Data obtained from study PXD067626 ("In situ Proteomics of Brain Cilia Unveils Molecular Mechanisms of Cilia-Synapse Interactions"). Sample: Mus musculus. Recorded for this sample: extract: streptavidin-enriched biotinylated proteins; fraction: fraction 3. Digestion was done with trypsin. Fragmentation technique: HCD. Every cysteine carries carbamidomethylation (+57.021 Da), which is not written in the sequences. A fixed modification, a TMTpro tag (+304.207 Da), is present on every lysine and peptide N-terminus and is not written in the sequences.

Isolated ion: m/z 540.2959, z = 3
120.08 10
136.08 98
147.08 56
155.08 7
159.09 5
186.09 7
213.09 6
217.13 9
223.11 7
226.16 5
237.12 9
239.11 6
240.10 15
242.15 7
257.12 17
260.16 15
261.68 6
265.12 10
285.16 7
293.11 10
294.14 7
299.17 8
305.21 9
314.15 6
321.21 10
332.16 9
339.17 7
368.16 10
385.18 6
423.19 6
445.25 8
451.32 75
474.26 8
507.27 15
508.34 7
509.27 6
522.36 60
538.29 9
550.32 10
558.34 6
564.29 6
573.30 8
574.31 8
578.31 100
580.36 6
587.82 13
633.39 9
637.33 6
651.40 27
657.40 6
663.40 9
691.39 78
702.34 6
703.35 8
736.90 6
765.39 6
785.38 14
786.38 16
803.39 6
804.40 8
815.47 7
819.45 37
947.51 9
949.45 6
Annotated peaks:
* 147.08 = y1
* 242.15 = y2-18
* 260.16 = y2
* 285.16 = internal VAN
* 299.17 = internal QVA
* 305.21 = tag ion
* 385.18 = internal QQQ
* 445.25 = y4
* 507.27 = b2
* 550.32 = a3
* 578.31 = b3
* 663.40 = a4
* 691.39 = b4
* 819.45 = b5
* 947.51 = b6
Interpretation: DSAIQQQVANLQ, probability 99%
Mass error: +0.7 ppm
Matched intensity: 37%
Bond coverage: 8 of 11
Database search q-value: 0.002
Protein: Cytoplasmic dynein 1 heavy chain 1 (Dync1h1, Q9JHU4)
Residues: 1227-1238
Species: Mus musculus
Measured neutral mass: 1617.866 Da
Order taken from the database: D1-S2, Q7-V8, A9-N10